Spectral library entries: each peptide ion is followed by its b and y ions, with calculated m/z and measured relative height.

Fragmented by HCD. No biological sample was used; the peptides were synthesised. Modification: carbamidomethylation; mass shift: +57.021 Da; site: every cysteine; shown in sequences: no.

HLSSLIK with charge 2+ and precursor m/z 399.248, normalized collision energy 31
147.113 100.0 y1
251.150 63.2 b2
260.197 29.6 y2
338.182 14.2 b3
425.214 26.5 b4
538.298 57.0 b5
547.345 34.3 y5
651.382 14.5 b6
660.429 35.3 y6

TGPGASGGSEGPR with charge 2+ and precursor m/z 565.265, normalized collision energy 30
159.076 3.1 b2
175.119 2.3 y1
256.129 1.5 b3
272.172 1.8 y2
313.151 4.5 b4
329.193 2.9 y3
384.188 6.9 b5
409.194 1.0 y9^2
458.236 0.9 y4
486.231 100.0 y11^2
514.741 14.1 y12^2
545.268 1.2 y5
602.289 5.1 y6
746.343 33.4 y8
817.380 11.5 y9
874.401 14.7 y10
971.454 3.2 y11

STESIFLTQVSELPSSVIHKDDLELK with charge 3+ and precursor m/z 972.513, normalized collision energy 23
147.113 5.7 y1
189.087 9.0 b2
260.197 4.4 y2
318.130 4.6 b3
405.162 16.3 b4
518.246 13.2 b5
665.314 12.1 b6
740.904 20.6 y13^2
778.398 10.9 b7
797.446 13.2 y14^2
861.967 10.5 y15^2
879.446 9.6 b8
905.483 55.2 y16^2
955.017 33.5 y17^2
997.531 5.5 y8
1019.047 31.1 y18^2
1028.533 9.0 b19^2
1069.571 81.1 y19^2
1092.581 6.7 b20^2
1106.573 15.5 b10
1126.113 51.4 y20^2
1199.647 100.0 y21^2
1207.608 4.6 b22^2
1256.189 6.5 y22^2
1299.705 15.2 y23^2
1322.647 7.1 b12
1364.226 5.4 y24^2
1435.731 4.3 b13
1480.801 12.8 y13

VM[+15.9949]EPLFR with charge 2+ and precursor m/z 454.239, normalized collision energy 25
175.119 6.0 y1
247.111 38.8 b2
266.666 2.6 y4^2
322.187 4.3 y2
331.187 0.1 y5^2
376.154 17.6 b3
404.705 25.8 y6^2
435.271 2.6 y3
473.206 0.3 b4
532.324 84.4 y4
586.291 0.7 b5
661.367 100.0 y5
733.359 0.7 b6
808.402 22.4 y6

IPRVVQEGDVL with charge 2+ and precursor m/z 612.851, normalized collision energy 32
132.102 8.1 y1
211.144 1.0 b2
231.170 10.9 y2
283.195 0.2 b5^2
346.197 0.3 y3
347.224 3.4 b6^2
367.245 3.0 b3
411.745 4.8 b7^2
440.256 2.3 b8^2
466.314 2.6 b4
497.769 32.8 b9^2
532.261 0.4 y5
547.304 1.1 b10^2
556.309 0.5 y10^2
565.382 12.7 b5
660.320 0.5 y6
693.441 16.2 b6
822.483 7.7 b7
879.505 6.2 b8
994.532 100.0 b9
1014.558 1.0 y9
1093.600 9.7 b10
1111.611 3.4 y10

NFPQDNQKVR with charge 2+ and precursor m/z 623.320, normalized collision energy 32
175.119 12.2 y1
262.119 5.5 b2
274.187 1.8 y2
359.171 4.5 b3
402.282 2.2 y3
444.238 5.6 y7^2
492.765 100.0 y8^2
566.299 9.0 y9^2
644.384 6.5 y5
759.411 14.3 y6
887.469 10.5 y7
984.522 63.5 y8

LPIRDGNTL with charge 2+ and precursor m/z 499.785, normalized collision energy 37
132.102 38.7 y1
211.144 14.3 b2
233.150 18.4 y2
347.193 8.9 y3
434.238 13.3 b8^2
443.243 7.1 y8^2
480.329 4.2 b4
595.356 5.7 b5
652.378 6.5 b6
675.342 27.6 y6
766.421 53.6 b7
788.426 47.7 y7
867.468 18.1 b8
885.479 100.0 y8

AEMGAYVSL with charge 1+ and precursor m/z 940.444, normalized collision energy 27
201.087 13.7 b2
219.134 19.7 y2
389.149 28.4 b4
460.186 61.4 b5
623.249 100.0 b6
722.318 54.2 b7
809.350 18.0 b8

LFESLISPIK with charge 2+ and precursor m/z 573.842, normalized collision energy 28
147.113 6.5 y1
260.197 1.3 y2
261.160 49.9 b2
357.250 11.9 y3
390.202 10.8 b3
444.282 28.4 y4
477.234 5.6 b4
517.300 7.0 y9^2
557.366 20.4 y5
590.318 4.8 b5
670.450 10.8 y6
703.403 3.8 b6
757.482 47.0 y7
886.524 100.0 y8
1033.593 19.4 y9

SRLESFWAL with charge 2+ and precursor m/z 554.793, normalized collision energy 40
132.102 56.3 y1
203.139 31.0 y2
244.140 7.2 b2
453.727 4.4 b7^2
486.267 16.4 b4
573.299 34.3 b5
720.367 100.0 b6
906.447 51.0 b7
977.484 16.6 b8

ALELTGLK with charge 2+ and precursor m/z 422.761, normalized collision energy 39
147.113 87.5 y1
185.128 60.0 b2
209.637 0.5 y4^2
260.197 40.2 y2
314.171 4.6 b3
317.218 85.9 y3
418.266 100.0 y4
531.350 52.2 y5
660.393 65.9 y6
773.477 5.2 y7